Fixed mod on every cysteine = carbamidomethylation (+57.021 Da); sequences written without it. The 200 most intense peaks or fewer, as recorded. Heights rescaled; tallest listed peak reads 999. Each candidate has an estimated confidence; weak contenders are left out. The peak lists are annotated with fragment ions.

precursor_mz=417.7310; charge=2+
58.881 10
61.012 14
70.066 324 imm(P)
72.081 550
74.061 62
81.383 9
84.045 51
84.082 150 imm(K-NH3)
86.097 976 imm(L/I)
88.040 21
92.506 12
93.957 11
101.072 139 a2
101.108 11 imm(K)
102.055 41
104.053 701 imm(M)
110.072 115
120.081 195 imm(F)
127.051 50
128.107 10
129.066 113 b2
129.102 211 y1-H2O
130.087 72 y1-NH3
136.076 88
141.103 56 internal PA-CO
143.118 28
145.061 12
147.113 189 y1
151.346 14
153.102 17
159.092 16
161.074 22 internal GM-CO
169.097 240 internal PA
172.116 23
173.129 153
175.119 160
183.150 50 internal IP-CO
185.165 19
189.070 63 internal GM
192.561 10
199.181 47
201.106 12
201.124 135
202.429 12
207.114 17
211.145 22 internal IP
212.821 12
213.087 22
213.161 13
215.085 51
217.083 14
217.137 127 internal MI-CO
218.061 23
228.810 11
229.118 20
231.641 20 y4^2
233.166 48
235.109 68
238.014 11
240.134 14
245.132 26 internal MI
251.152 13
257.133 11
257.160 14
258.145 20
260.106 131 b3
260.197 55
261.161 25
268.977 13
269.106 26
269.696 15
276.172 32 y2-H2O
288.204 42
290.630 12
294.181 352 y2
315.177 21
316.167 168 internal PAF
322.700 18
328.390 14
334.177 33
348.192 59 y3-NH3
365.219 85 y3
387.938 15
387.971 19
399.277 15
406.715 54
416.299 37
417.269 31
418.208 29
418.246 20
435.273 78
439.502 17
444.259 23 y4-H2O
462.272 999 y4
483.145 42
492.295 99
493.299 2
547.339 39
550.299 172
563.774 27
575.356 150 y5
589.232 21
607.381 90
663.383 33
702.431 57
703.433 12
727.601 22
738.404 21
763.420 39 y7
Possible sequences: {"AGMIPAFK": "99%"}
Modifications: none
Backbone bonds with an ion: 7 of 7
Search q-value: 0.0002
Order taken from the database: none

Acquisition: Experimental condition: organism: Treponema phagedenis; material: cell pellet. Proteins were subjected to digestion with trypsin. Acquisition was done on Q Exactive.